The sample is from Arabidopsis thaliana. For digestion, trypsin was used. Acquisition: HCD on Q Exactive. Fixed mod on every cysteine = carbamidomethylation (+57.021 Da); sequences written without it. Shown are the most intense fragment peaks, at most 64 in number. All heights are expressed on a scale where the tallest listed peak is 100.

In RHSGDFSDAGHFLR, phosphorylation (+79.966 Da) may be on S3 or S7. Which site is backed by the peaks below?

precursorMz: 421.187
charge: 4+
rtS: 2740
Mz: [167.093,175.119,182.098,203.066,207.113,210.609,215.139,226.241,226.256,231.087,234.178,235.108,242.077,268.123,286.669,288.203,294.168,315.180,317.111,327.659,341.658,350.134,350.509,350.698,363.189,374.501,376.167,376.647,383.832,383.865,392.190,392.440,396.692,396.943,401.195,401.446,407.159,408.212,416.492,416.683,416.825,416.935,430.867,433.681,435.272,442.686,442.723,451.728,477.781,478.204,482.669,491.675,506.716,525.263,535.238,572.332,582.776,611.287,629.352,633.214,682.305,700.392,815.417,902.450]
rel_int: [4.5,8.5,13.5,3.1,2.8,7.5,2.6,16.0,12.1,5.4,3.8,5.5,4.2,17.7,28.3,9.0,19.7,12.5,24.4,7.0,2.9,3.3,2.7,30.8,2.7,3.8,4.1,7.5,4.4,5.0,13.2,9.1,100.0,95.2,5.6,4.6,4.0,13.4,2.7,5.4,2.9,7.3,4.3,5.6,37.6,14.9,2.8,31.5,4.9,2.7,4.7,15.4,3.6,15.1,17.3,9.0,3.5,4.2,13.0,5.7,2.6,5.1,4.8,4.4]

The observation of b5²⁺ at 317.111, y8²⁺ at 451.728 and y9²⁺ at 525.263 is consistent with S3 and inconsistent with S7. S3 bears the modification, and the peptide is RHS(ph)GDFSDAGHFLR.

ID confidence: 0.99
Peaks accounted for: 175.119: y1, 182.098: b3-H3PO4²⁺, 203.066: internal SD, 207.113: internal FS-CO, 210.609: b4-H3PO4²⁺, 231.087: b3²⁺, 235.108: internal FS, 268.123: b5-H3PO4²⁺, 286.669: y4²⁺, 288.203: y2, 294.168: b2, 315.180: y5²⁺, 317.111: b5²⁺, 341.658: b6-H3PO4²⁺, 350.134: internal DFS, 350.509: y9³⁺, 350.698: y6²⁺, 363.189: b3-H3PO4, 396.692: precursor-H3PO4⁴⁺, 396.943: precursor-H3PO4⁴⁺ iso1, 407.159: internal GDFS, 408.212: y7²⁺, 416.492: b11³⁺, 416.683: precursor-H2O⁴⁺, 416.825: b11³⁺ iso1, 416.935: precursor-NH3⁴⁺, 435.272: y3, 442.686: b8-H3PO4²⁺, 442.723: y8-H2O²⁺, 451.728: y8²⁺, 478.204: b9-H3PO4²⁺, 482.669: b8-H2O²⁺, 491.675: b8²⁺, 506.716: b10-H3PO4²⁺, 525.263: y9²⁺, 535.238: b5-H3PO4, 572.332: y4, 582.776: y10²⁺, 611.287: y11²⁺, 629.352: y5, 633.214: b5, 682.305: b6-H3PO4, 700.392: y6, 815.417: y7, 902.450: y8